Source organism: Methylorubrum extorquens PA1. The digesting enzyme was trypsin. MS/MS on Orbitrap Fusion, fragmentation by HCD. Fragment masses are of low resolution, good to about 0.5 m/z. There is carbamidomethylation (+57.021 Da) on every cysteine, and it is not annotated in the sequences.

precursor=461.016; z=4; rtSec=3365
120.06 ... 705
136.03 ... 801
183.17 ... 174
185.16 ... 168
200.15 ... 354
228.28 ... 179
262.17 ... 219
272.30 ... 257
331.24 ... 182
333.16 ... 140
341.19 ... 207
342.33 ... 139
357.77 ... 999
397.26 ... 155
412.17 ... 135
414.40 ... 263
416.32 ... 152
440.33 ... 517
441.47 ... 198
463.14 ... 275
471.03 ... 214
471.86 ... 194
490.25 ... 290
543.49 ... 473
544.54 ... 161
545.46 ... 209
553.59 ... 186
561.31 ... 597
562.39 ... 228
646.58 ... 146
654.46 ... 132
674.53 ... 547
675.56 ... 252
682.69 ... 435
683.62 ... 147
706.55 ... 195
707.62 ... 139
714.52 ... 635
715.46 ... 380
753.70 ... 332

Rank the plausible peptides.
ARLVIEAFNLPENAKR
Confidence in the match: very high
Other candidates: none

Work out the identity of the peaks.
Imm-F 120.06
a2 200.15
b2 228.28
b3 341.19
y6++ or y9-H2O+++ 357.77
y7++ 414.40
b4 440.33
b4 isotope 441.47
b5 553.59
b6 682.69
b6 isotope 683.62
y6 714.52
y6 isotope 715.46
b7 753.70